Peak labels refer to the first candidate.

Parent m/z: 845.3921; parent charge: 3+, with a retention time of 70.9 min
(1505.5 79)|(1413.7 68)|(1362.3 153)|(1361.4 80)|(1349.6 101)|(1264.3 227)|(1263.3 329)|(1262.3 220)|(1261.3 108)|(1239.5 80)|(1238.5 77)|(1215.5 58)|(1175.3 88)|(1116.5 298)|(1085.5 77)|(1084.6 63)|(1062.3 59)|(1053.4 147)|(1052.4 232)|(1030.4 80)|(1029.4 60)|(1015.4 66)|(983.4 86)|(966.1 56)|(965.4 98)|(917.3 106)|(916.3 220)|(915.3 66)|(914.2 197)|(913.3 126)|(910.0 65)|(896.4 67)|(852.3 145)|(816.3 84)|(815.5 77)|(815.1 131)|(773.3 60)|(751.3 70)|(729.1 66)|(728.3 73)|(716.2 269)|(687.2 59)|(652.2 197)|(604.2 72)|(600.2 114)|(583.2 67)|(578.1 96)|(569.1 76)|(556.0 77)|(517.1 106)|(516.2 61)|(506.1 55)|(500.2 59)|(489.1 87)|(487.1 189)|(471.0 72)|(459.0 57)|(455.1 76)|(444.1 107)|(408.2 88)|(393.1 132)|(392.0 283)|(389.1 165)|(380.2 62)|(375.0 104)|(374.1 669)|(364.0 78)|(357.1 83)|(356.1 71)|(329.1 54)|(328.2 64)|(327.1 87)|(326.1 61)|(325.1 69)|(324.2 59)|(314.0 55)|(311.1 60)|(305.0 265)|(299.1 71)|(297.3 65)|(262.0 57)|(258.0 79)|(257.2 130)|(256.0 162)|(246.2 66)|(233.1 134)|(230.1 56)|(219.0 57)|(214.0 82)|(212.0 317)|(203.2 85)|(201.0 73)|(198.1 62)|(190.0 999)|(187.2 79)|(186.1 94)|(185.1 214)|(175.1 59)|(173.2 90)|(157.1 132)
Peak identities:
246.2  y2 +VK
393.1  y3 +M[+15.9949]
556.0  y4 +Y
815.1  y6 +VC[+57.0215]
408.2  y6^2+
916.3  y7 +T
1029.4  y8 +L
1116.5  y9 +S
1215.5  y10 +V
652.2  y11^2+ +S
1015.4  y17^2+
190.0  b1 +[+42.0106]-M[+15.9949]
305.0  b2 +D
392.0  b3 +S
1505.5  b13
374.1  b3-H2O
487.1  b4-H2O
364.0  a3
716.2  y5 or b6
375.0  b3-H2O 13C
917.3  y7 13C
Peptide call: [+42.0106]-M[+15.9949]DSLPNPYQQSVSLTVC[+57.0215]YM[+15.9949]VK
Match confidence: 0.99
Chemical formula: C109H172N26O37S3; Calculated mass: 2533.1539 Da; Precursor error: +0.2 ppm; Backbone bonds with an ion: 13 of 20; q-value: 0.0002; Neutral mass: 2533.154 Da; Order not shown by the fragments: P5-Q10, V16-C17, V20-K21

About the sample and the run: For digestion, trypsin was used. Fragmentation was done with HCD. Fragment m/z values are accurate only to about 0.5.